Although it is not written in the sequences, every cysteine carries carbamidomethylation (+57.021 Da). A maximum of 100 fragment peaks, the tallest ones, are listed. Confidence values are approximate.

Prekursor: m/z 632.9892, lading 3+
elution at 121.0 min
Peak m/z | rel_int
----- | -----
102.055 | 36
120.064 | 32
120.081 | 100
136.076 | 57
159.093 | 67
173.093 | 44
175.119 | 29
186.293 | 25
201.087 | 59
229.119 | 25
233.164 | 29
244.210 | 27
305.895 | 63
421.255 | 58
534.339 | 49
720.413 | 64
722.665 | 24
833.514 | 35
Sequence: AELDGYSQEAIWLFVR, probability 90%
PTMs: none
Formula: C88H129N21O26
Calculated mass: 1895.9418 Da
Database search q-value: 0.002
Source protein: Collagen alpha-1(XVII) chain (Col17a1, Q07563)
Residues: 545-560
Precursor neutral mass: 1895.946 Da
Residues the ladder does not order: A1-E2, L3-I11, F14-V15
Marked peaks: 120.081 Imm-F, 159.093 Imm-W, 720.413 y5, 201.087 b2, 421.255 y3, 136.076 Imm-Y, 534.339 y4, 173.093 a2, 102.055 Imm-E, 175.119 y1, 229.119 int. LD

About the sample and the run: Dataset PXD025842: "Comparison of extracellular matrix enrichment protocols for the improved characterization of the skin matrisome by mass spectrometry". Sample origin: Mus musculus. Sample conditions: material: back skin; extract: enzymatic decellularization (phospholipase A2). Enzymatic digestion was performed using trypsin. Run on Q Exactive HF.